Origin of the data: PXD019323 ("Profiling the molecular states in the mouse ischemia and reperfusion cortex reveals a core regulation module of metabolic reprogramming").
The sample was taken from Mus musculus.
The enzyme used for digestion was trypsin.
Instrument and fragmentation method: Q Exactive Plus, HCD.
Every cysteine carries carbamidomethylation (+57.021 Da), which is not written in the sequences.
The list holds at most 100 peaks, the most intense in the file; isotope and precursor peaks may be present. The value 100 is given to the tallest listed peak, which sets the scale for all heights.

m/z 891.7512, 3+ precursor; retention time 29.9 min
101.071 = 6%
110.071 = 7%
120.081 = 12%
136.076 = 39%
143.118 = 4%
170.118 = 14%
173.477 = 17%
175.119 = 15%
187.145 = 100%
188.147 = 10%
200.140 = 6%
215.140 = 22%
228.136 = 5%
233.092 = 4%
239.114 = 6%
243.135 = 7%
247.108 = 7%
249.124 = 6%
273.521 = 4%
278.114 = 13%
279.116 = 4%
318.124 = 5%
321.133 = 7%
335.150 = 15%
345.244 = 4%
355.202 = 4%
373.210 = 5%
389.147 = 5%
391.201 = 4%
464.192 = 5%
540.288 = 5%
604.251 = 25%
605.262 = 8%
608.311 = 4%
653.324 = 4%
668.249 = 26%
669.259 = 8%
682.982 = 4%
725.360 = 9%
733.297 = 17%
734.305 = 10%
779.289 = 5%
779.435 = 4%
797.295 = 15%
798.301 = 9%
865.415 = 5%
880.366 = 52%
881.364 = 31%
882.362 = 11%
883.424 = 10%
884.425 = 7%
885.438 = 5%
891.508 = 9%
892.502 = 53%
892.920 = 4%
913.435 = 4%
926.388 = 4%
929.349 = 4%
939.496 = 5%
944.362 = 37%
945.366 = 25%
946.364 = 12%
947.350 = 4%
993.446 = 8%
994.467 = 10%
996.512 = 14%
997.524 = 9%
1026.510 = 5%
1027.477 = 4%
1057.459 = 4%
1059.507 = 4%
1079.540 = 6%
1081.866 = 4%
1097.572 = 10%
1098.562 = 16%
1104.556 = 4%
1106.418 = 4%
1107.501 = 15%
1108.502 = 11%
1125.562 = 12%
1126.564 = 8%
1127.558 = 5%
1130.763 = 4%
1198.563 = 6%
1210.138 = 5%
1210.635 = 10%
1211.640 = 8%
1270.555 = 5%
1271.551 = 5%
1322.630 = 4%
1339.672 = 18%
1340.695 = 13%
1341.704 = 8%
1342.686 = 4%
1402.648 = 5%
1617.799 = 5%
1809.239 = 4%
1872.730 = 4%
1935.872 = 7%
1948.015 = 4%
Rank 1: TISAK[+86.0368]THNSALEYNIFEGM[+15.9949]ECR - fairly high
Modifications: hydroxyisobutyrylation on K5 and oxidation on M19 | Chemical formula: C113H177N31O40S2 | Backbone bonds with an ion: 15 of 21 | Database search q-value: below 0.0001 | Protein: Dihydropyrimidinase-related protein 2 (Dpysl2, O08553) | Position in protein: 419-440 | Neutral mass: 2672.232 Da
Identified fragments:
H immonium 110.07
F immonium 120.08
Y immonium 136.08
y1 175.12
a2 187.15
a2 isotope 188.15
int. NI-CO 200.14
b2 215.14
int. NI 228.14
int. TH 239.11
int. LE 243.14
int. YN 278.11
int. YN isotope 279.12
y2-NH3 318.12
y2 335.15
b4-H2O 355.20
b4 373.21
int. YNI 391.20
y3 464.19
b10-H2O++ 540.29
y5-CH4SO 604.25
y5 668.25
y5 isotope 669.26
y6-CH4SO 733.30
y6-CH4SO isotope 734.31
y6-H2O 779.29
y6 797.30
y6 isotope 798.30
y7-CH4SO 880.37
y7-CH4SO isotope 881.36
y7-CH4SO 2nd isotope 882.36
b8 939.50
y7 944.36
y7 isotope 945.37
y7 2nd isotope 946.36
y16++ 993.45
b9 1026.51
y8 1057.46
b10-H2O 1079.54
b10 1097.57
b11 1210.64
b11 isotope 1211.64
y10-CH4SO 1270.56
y10-CH4SO isotope 1271.55
b12 1339.67